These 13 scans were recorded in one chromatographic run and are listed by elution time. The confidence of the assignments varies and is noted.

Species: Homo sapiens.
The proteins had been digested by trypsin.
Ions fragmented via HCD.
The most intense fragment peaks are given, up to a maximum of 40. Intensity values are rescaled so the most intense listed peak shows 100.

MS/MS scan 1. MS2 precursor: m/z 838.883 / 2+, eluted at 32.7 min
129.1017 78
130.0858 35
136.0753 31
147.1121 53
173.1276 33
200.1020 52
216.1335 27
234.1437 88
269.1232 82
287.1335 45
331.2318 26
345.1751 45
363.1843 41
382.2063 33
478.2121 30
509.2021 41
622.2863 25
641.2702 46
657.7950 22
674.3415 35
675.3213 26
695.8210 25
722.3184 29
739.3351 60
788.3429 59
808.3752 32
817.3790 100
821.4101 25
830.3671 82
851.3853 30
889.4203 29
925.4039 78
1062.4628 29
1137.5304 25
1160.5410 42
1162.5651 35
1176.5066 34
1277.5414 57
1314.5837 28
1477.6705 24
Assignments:
* 147.1121 = y(1) +K
* 234.1437 = y(2) +S
* 363.1843 = y(3) +E
* 478.2121 = y(4) +D
* 641.2702 = y(5) +Y
* 788.3429 = y(6) +F
* 925.4039 = y(7) +H
* 1062.4628 = y(8) +H
* 1176.5066 = y(9) +N
* 1277.5414 = y(10) +T
* 695.8210 = y(11)^2 +L
* 1477.6705 = y(12) +S
* 739.3351 = y(12)^2
* 200.1020 = b(2) +(carb)-GV
* 287.1335 = b(3) +S
* 889.4203 = b(8)
* 1314.5837 = b(11) +FYD
* 657.7950 = b(11)^2
* 722.3184 = b(12)^2 +E
* 129.1017 = y(1)-H2O
* 130.0858 = y(1)-NH3
* 216.1335 = y(2)-H2O
* 345.1751 = y(3)-H2O
* 269.1232 = b(3)-H2O
* 382.2063 = b(4)-H2O
* 830.3671 = prec-NH3^2
* 136.0753 = imm. Y
Candidate sequences:
* (carb)-GVSLTNHHFYDESK, 0.99

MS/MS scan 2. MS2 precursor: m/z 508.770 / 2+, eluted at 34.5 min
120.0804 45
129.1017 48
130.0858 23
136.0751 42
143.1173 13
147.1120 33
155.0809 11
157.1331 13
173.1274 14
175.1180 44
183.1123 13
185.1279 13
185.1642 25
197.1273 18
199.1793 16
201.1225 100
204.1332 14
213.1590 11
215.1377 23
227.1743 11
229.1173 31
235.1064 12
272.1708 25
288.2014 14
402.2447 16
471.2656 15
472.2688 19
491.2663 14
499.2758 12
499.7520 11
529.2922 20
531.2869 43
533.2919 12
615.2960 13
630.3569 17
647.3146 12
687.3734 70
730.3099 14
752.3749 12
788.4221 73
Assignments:
* 175.1180 = y(1) +R
* 288.2014 = y(2) +L
* 402.2447 = y(3) +N
* 531.2869 = y(4) +Q(deam)
* 630.3569 = y(5) +V
* 687.3734 = y(6) +G
* 788.4221 = y(7) +T
* 229.1173 = b(2) +DL
* 615.2960 = b(6)
* 201.1225 = a(2)
* 197.1273 = internal LT-H2O
* 215.1377 = internal LT
Candidate sequences:
* DLTGVQ(deam)NLR, 0.95

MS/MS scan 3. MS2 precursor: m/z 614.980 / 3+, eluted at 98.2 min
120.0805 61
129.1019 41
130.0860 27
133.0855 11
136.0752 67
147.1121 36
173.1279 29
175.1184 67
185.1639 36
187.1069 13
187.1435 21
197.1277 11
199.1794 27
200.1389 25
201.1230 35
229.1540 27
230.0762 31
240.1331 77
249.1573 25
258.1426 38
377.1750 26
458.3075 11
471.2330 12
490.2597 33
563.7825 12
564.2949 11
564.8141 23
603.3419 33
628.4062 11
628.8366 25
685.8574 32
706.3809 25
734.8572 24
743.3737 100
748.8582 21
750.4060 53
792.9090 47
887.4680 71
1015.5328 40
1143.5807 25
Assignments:
* 175.1184 = y(1) +R
* 377.1750 = y(3) +SD
* 490.2597 = y(4) +L
* 603.3419 = y(5) +L
* 750.4060 = y(6) +F
* 887.4680 = y(7) +H
* 1015.5328 = y(8) +Q
* 1143.5807 = y(9) +Q
* 628.8366 = y(10)^2 +I
* 685.8574 = y(11)^2 +N
* 743.3737 = y(12)^2 +D
* 792.9090 = y(13)^2 +V
* 258.1426 = b(3) +GSL
* 563.7825 = y(9)-NH3^2
* 734.8572 = y(12)-NH3^2
* 240.1331 = b(3)-H2O
* 173.1279 = internal SL-CO
* 201.1230 = internal SL
* 230.0762 = internal DN
* 120.0805 = imm. F
Candidate sequences:
* GSLVDNIQQHFLLSDR isolated at M+1, 0.90

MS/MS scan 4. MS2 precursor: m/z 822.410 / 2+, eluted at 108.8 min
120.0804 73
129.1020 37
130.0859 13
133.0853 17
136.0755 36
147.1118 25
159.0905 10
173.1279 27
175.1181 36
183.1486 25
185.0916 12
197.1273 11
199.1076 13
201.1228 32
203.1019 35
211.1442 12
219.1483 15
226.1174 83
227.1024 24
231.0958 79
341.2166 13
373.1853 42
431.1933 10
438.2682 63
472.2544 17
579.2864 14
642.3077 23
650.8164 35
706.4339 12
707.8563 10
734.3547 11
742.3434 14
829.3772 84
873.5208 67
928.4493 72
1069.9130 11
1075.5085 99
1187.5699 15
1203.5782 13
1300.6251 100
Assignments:
* 175.1181 = y(1) +R
* 579.2864 = y(4) +FQQ(deam)
* 742.3434 = y(5) +Y
* 829.3772 = y(6) +S
* 928.4493 = y(7) +V
* 1075.5085 = y(8) +F
* 1203.5782 = y(9) +Q
* 1300.6251 = y(10) +P
* 650.8164 = y(10)^2
* 231.0958 = b(2) +TE
* 642.3077 = y(10)-NH3^2
* 203.1019 = a(2)
* 183.1486 = internal LP-CO
* 211.1442 = internal LP
* 226.1174 = internal PQ
* 373.1853 = internal PQF
* 472.2544 = internal PQFV
* 120.0804 = imm. F
* 136.0755 = imm. Y
Candidate sequences:
* TELPQFVSYFQQ(deam)R, 0.55
* TELPQFVSYFQ(deam)QR, 0.30

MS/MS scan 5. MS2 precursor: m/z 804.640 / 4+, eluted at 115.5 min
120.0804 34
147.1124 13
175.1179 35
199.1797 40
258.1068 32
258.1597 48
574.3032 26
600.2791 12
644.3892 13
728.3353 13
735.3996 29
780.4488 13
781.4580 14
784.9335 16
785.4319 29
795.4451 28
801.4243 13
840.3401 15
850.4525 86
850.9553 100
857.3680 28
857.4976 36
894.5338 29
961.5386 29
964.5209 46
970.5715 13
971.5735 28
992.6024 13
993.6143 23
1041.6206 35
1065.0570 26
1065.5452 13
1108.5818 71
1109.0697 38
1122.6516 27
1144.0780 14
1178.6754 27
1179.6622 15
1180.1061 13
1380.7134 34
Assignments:
* 175.1179 = y(1) +R
* 574.3032 = y(4) +YHV
* 857.4976 = y(7) +GLL
* 970.5715 = y(8) +L
* 1041.6206 = y(9) +A
* 1178.6754 = y(10) +H
* 735.3996 = y(12)^2 +QY
* 784.9335 = y(13)^2 +V
* 850.4525 = y(14)^2 +M
* 964.5209 = y(16)^2 +N(deam)I
* 1065.5452 = y(18)^2 +SD
* 1109.0697 = y(19)^2 +S
* 1180.1061 = y(21)^2 +AA
* 600.2791 = b(5)
* 728.3353 = b(6) +Q
* 857.3680 = b(7) +E
* 840.3401 = b(7)-NH3
* 258.1597 = a(2)
* 258.1068 = internal QE
* 785.4319 = y(13)^2 M+1
* 850.9553 = y(14)^2 M+1
Candidate sequences:
* WVNEAQEAASSDN(deam)IMVQYHALGLLYHVR, 0.95

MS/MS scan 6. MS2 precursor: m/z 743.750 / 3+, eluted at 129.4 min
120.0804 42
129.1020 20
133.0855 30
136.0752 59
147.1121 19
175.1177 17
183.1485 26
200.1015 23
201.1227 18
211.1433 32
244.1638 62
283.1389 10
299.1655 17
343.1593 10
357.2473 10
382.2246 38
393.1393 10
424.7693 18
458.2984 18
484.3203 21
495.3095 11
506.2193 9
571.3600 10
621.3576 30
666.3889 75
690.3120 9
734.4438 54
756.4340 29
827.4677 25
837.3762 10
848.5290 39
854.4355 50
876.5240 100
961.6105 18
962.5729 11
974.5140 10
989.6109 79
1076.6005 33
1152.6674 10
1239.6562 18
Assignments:
* 147.1121 = y(1) +K
* 244.1638 = y(2) +P
* 357.2473 = y(3) +L
* 458.2984 = y(4) +T
* 621.3576 = y(5) +Y
* 734.4438 = y(6) +L
* 1076.6005 = y(9) +NDI
* 1239.6562 = y(10) +Y
* 666.3889 = b(6)
* 382.2246 = b(7)^2 +P
* 876.5240 = b(8) +I
* 989.6109 = b(9) +L
* 495.3095 = b(9)^2
* 1152.6674 = b(10) +Y
* 129.1020 = y(1)-H2O
* 848.5290 = a(8)
* 961.6105 = a(9)
* 183.1485 = internal PL-CO
* 211.1433 = internal PL
* 343.1593 = internal NDI
* 393.1393 = internal YND
* 506.2193 = internal LYND
* 136.0752 = imm. Y
Candidate sequences:
* LGRPLEPILYNDILYTLPK isolated at M+1, 0.85

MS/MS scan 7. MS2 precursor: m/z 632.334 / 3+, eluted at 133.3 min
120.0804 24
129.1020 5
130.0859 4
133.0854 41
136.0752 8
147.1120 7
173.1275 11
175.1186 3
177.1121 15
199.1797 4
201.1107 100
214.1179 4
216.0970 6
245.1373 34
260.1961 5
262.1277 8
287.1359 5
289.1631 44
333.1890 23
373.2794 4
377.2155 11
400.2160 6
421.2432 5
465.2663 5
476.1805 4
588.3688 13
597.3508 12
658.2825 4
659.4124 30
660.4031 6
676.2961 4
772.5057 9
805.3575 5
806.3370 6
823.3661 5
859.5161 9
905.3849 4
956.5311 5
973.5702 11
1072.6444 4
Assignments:
* 147.1120 = y(1) +K
* 260.1961 = y(2) +I
* 373.2794 = y(3) +I
* 588.3688 = y(5) +SQ
* 659.4124 = y(6) +A
* 772.5057 = y(7) +L
* 859.5161 = y(8) +S
* 973.5702 = y(9) +N
* 1072.6444 = y(10) +V
* 676.2961 = b(6)
* 823.3661 = b(7) +F
* 129.1020 = y(1)-H2O
* 130.0859 = y(1)-NH3
* 956.5311 = y(9)-NH3
* 658.2825 = b(6)-H2O
* 805.3575 = b(7)-H2O
* 806.3370 = b(7)-NH3
* 173.1275 = a(2)
* 287.1359 = internal ASQ
* 400.2160 = internal LASQ
* 476.1805 = internal TMEN
* 120.0804 = imm. F
Candidate sequences:
* VTMENTFVNSLASQIIK, 0.99

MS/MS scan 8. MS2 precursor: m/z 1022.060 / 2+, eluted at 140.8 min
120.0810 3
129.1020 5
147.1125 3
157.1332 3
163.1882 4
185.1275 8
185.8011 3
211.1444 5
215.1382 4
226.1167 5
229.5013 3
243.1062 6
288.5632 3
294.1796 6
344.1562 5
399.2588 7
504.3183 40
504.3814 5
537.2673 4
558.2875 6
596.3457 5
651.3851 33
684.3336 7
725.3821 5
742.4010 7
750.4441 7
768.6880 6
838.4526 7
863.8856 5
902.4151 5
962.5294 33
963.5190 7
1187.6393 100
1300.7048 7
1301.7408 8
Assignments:
* 147.1125 = y(1) +K
* 294.1796 = y(2) +F
* 504.3183 = y(4) +PL
* 651.3851 = y(5) +F
* 750.4441 = y(6) +V
* 962.5294 = y(8) +PD
* 1187.6393 = y(10) +PQ
* 1300.7048 = y(11) +L
* 185.1275 = b(2) +AL
* 399.2588 = b(4) +LT
* 742.4010 = b(7) +TNQ
* 129.1020 = y(1)-H2O
* 596.3457 = b(6)-H2O
* 725.3821 = b(7)-NH3
* 838.4526 = b(8)-NH3
* 157.1332 = a(2)
* 211.1444 = internal LP
* 215.1382 = internal LT
* 226.1167 = internal PQ
* 243.1062 = internal NQ
* 344.1562 = internal TNQ
* 537.2673 = internal PQPDV
* 684.3336 = internal PQPDVF
* 120.0810 = imm. F
Candidate sequences:
* ALLTTNQLPQPDVFPLFK isolated at M+1, 0.80

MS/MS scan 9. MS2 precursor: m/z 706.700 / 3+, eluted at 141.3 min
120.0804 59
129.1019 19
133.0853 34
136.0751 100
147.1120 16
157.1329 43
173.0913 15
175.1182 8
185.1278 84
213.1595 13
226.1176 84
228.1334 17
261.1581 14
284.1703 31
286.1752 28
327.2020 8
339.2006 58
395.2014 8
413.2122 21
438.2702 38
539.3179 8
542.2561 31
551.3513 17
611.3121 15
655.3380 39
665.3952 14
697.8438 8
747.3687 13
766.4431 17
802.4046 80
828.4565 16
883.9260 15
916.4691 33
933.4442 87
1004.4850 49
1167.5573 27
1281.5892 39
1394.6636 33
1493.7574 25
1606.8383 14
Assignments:
* 147.1120 = y(1) +K
* 284.1703 = y(2) +H
* 413.2122 = y(3) +E
* 542.2561 = y(4) +E
* 655.3380 = y(5) +L
* 802.4046 = y(6) +F
* 933.4442 = y(7) +M
* 1004.4850 = y(8) +A
* 1167.5573 = y(9) +Y
* 1281.5892 = y(10) +N
* 1394.6636 = y(11) +I
* 697.8438 = y(11)^2
* 747.3687 = y(12)^2 +V
* 1606.8383 = y(13) +I
* 916.4691 = y(15)^2 +PQ
* 611.3121 = y(15)^3
* 185.1278 = b(2) +IA
* 286.1752 = b(3) +T
* 129.1019 = y(1)-H2O
* 395.2014 = y(3)-H2O
* 157.1329 = a(2)
* 173.0913 = internal AT
* 213.1595 = internal IV
* 226.1176 = internal PQ
* 228.1334 = internal IN
* 261.1581 = internal FL
* 327.2020 = internal VIN
* 339.2006 = internal PQI
* 438.2702 = internal PQIV
* 551.3513 = internal PQIVI
* 665.3952 = internal PQIVIN
* 120.0804 = imm. F
* 136.0751 = imm. Y
Candidate sequences:
* IATPQIVINYAMFLEEHK isolated at M+1, 0.70
* IATPQ(deam)IVINYAMFLEEHK, 0.20

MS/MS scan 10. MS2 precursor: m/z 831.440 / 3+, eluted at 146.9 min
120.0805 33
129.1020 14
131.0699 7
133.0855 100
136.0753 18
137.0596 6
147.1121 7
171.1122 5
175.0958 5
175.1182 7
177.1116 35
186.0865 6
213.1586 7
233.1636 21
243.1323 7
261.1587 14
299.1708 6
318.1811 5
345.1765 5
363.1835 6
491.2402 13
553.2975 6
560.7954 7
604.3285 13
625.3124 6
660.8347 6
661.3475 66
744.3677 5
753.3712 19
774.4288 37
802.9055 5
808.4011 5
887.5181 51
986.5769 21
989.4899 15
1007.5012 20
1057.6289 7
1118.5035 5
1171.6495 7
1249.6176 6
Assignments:
* 147.1121 = y(1) +K
* 363.1835 = y(3) +ES
* 491.2402 = y(4) +Q
* 604.3285 = y(5) +I
* 661.3475 = y(6) +G
* 774.4288 = y(7) +L
* 887.5181 = y(8) +L
* 986.5769 = y(9) +V
* 1057.6289 = y(10) +A
* 1171.6495 = y(11) +N
* 261.1587 = b(2) +FL
* 318.1811 = b(3) +G
* 1007.5012 = b(10)
* 1249.6176 = b(12) +LE
* 129.1020 = y(1)-H2O
* 345.1765 = y(3)-H2O
* 989.4899 = b(10)-H2O
* 233.1636 = a(2)
* 171.1122 = internal LG
* 186.0865 = internal AN
* 213.1586 = internal VL
* 243.1323 = internal LE
* 299.1708 = internal GIQ
* 120.0805 = imm. F
Candidate sequences:
* FLGATTDTTVLEANAVLLGIQESK isolated at M+1, 0.80
* FLGATTDTTVLEAN(deam)AVLLGIQESK, 0.05

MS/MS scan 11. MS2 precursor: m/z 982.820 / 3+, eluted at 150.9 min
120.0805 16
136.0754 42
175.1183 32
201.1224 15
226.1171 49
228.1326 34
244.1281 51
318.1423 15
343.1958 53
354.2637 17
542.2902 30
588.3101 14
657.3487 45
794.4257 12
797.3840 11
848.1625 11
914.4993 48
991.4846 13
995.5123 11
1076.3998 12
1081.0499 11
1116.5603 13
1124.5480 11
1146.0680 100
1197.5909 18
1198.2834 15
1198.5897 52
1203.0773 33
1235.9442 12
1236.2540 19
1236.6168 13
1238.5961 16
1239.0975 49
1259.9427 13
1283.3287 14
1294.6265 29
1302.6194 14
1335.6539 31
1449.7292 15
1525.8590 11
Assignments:
* 175.1183 = y(1) +R
* 588.3101 = y(5)
* 1198.5897 = y(10)
* 1335.6539 = y(11) +H
* 1146.0680 = y(20)^2
* 1203.0773 = y(21)^2 +N
* 1238.5961 = y(22)^2 +A
* 1302.6194 = y(23)^2 +Q
* 244.1281 = b(2) +(carb)-SL
* 343.1958 = b(3) +V
* 542.2902 = b(5) +QA
* 226.1171 = b(2)-H2O
* 201.1224 = internal SI
* 228.1326 = internal VQ
Candidate sequences:
* (carb)-SLVQANPEVAMDSIIHMTQHISPTQR, 0.90

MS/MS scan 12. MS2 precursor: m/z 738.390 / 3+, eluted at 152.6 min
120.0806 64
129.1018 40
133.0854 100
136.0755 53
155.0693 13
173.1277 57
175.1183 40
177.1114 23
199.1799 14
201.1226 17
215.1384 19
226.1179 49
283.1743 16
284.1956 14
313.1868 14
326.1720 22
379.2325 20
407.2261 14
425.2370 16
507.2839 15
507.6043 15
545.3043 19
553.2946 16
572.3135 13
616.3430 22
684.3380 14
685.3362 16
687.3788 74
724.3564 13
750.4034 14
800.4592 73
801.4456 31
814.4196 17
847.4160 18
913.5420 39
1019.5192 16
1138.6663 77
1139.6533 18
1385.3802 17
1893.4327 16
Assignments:
* 175.1183 = y(1) +R
* 545.3043 = y(4) +LQE
* 616.3430 = y(5) +A
* 687.3788 = y(6) +A
* 800.4592 = y(7) +L
* 913.5420 = y(8) +I
* 1138.6663 = y(10) +PQ
* 326.1720 = b(3)-NH3
* 425.2370 = b(4)-NH3
* 553.2946 = b(5)-NH3
* 684.3380 = b(6)-NH3
* 313.1868 = internal ALQ
* 685.3362 = b(6)-NH3 M+1
Candidate sequences:
* QLTVQMMQNPQILAALQER isolated at M+1, 0.90

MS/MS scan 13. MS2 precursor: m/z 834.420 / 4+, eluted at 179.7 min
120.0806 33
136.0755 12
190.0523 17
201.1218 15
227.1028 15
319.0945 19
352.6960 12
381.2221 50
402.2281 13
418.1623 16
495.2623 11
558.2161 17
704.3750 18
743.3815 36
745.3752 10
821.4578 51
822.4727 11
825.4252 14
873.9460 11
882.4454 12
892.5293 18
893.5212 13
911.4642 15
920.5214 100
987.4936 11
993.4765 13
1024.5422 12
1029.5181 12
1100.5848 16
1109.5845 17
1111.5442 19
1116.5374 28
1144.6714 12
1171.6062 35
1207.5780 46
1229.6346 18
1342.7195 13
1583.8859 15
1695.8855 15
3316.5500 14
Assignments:
* 381.2221 = y(3) +PHK
* 495.2623 = y(4) +N
* 743.3815 = y(6) +TF
* 987.4936 = y(8) +ML
* 1116.5374 = y(9) +E
* 1229.6346 = y(10) +L
* 1342.7195 = y(11) +L
* 1583.8859 = y(13) +QL
* 1207.5780 = y(21)^2
* 821.4578 = b(8)
* 920.5214 = b(9) +V
* 1109.5845 = b(21)^2
* 704.3750 = b(7)-H2O
* 352.6960 = b(7)-H2O^2
* 402.2281 = b(8)-H2O^2
* 1100.5848 = b(21)-H2O^2
* 892.5293 = a(9)
* 227.1028 = internal PE
* 120.0806 = imm. F
Candidate sequences:
* GPRPVQSVVPEMEESGAQLLLEMLTFNPHK isolated at M+1, 0.70
* GPRPVQSVVPEMEESGAQ(deam)LLLEMLTFNPHK, 0.20